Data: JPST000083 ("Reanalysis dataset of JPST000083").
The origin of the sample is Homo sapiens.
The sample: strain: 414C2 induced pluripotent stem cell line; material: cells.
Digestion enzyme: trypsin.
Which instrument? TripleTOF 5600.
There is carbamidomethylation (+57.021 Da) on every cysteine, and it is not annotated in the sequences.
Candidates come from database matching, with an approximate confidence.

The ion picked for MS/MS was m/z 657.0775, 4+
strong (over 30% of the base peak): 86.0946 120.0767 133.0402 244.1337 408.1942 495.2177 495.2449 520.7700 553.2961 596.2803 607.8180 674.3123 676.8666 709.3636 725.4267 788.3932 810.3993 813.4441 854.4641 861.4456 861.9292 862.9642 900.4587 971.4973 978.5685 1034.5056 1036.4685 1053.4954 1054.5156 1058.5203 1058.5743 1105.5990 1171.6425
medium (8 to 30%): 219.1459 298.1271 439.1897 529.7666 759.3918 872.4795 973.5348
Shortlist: {"LCDRLELASLQCLNETLTSCTK": "90%"}
Modified residues: only the fixed ones
Formula: C107H185N31O39S3
Monoisotopic mass: 2624.2608 Da
Precursor error: +7.6 ppm
Matched intensity: 40%
Bonds covered: 9 of 21
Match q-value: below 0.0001
Neutral mass: 2624.281 Da
Explained peaks: 408.1942 y3, 495.2177 y4, 596.2803 y5, 709.3636 y6, 810.3993 y7, 1053.4954 y9, 900.4587 b7, 971.4973 b8, 1058.5203 b9, 529.7666 b9(2+), 1036.4685 y9-NH3, 520.7700 b9-H2O(2+), 86.0946 L/I immonium